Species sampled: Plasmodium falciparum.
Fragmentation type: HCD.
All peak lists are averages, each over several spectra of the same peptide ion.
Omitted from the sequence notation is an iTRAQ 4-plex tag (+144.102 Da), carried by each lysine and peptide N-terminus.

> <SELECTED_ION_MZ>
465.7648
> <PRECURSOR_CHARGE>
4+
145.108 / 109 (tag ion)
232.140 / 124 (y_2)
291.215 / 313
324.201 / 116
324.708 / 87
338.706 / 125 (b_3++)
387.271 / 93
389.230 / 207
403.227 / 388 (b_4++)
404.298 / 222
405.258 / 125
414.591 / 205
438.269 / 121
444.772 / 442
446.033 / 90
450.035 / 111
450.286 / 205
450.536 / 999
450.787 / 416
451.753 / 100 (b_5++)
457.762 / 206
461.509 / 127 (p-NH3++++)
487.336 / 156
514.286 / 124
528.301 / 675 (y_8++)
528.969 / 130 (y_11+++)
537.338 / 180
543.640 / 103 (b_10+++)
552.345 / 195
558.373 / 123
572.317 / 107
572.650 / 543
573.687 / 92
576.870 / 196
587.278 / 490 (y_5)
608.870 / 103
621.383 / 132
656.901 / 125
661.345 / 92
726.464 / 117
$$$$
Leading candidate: MKQEPVKPEEGR - 0.99
Bonds covered: 6 of 11; Order taken from the database: K2-Q3, V6-K7, P8-E10, G11-R12